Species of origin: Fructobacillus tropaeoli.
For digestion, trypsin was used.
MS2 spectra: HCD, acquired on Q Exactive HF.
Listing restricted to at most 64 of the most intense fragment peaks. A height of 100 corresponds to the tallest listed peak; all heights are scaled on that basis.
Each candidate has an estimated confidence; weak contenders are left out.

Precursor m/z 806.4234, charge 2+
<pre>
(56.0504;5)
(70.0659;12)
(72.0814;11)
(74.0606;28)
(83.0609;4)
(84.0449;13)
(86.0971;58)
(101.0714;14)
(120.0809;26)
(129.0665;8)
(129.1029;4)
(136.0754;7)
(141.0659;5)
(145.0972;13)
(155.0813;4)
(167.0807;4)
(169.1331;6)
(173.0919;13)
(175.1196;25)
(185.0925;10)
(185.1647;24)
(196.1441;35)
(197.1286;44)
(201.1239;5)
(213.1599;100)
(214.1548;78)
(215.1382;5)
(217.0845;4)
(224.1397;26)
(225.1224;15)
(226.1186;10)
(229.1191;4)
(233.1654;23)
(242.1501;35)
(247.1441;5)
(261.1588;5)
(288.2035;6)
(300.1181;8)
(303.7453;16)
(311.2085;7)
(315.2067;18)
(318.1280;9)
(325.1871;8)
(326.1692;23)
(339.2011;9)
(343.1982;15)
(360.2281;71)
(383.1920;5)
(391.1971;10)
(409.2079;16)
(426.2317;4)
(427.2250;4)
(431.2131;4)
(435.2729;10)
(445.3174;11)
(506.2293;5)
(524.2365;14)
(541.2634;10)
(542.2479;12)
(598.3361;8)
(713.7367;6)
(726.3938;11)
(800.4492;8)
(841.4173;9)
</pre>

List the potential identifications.
QLTTDLVDQYFIR
P(correct): 0.99

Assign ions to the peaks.
175.1196 is y1, 288.2035 is y2, 435.2729 is y3, 598.3361 is y4, 726.3938 is y5, 841.4173 is y6, 242.1501 is b2, 343.1982 is b3, 224.1397 is b2-H2O, 225.1224 is b2-NH3, 325.1871 is b3-H2O, 326.1692 is b3-NH3, 426.2317 is b4-H2O, 541.2634 is b5-H2O, 542.2479 is b5-NH3, 101.0714 is a1, 214.1548 is a2, 315.2067 is a3, 185.1647 is int. LV-CO, 197.1286 is int. LT-H2O, 201.1239 is int. DL-CO, 213.1599 is int. LV, 215.1382 is int. LT, 217.0845 is int. TD, 229.1191 is int. DL, 233.1654 is int. FI-CO, 261.1588 is int. FI, 300.1181 is int. TTD-H2O, 318.1280 is int. TTD, 431.2131 is int. LTTD, 506.2293 is int. VDQY, 72.0814 is imm V, 74.0606 is imm T, 84.0449 is imm Q-NH3, 86.0971 is imm L/I, 120.0809 is imm F, 136.0754 is imm Y

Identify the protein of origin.
Superfamily II DNA and RNA helicase (SrmB) (R53137_KAKDMLNK_01056, A0ABN9YUM9), residues 208 to 220; number of other genes with the same peptide: 1.

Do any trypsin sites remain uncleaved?
No, none.

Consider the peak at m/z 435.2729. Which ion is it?
m/z 435.2729 represents y3, namely the last 3 residues (FIR), charge 1+.

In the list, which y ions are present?
y1, y2, y3, y4, y5 and y6.